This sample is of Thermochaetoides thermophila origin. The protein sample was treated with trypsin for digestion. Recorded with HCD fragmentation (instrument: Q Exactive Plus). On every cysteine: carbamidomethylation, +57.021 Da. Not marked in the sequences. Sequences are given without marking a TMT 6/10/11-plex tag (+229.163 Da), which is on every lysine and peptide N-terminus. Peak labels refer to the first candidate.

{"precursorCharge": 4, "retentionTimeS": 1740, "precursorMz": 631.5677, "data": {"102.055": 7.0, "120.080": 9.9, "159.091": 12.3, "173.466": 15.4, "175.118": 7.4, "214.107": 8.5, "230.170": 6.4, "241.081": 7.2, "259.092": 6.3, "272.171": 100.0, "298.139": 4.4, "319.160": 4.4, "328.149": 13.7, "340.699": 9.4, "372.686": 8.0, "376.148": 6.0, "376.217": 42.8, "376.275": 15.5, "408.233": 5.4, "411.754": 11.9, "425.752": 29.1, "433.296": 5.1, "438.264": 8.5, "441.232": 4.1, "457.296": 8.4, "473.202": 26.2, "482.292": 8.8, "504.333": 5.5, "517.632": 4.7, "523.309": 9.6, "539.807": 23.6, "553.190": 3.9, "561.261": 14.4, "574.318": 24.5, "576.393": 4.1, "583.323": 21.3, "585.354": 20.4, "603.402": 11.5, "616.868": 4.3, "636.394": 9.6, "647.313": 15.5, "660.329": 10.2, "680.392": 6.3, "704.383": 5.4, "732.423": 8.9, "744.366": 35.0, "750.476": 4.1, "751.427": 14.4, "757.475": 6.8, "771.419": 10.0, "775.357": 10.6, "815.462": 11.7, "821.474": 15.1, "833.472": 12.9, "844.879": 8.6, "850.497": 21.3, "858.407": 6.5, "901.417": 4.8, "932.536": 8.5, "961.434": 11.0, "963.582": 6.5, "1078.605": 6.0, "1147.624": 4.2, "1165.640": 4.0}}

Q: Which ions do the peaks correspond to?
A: immonium E = 102.055, y1 = 175.118, whole tag = 230.170, int. EE-H2O = 241.081, int. EE = 259.092, y2 = 272.171, b4(2+) = 340.699, y6(2+) = 372.686, int. PYD = 376.148, b5(2+) = 376.217, b6(2+) = 425.752, b2 = 438.264, int. PPYD = 473.202, b7(2+) = 482.292, b8(2+) = 539.807, b9-H2O(2+) = 574.318, b9(2+) = 583.323, y5 = 647.313, b4 = 680.392, b11(2+) = 704.383, y6 = 744.366, b5 = 751.427, b6 = 850.497, y7 = 858.407, b7 = 963.582, b8 = 1078.605, b9-H2O = 1147.624, b9 = 1165.640

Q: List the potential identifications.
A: {"AHIEAVIDSLEEENPPYDPR": 0.99}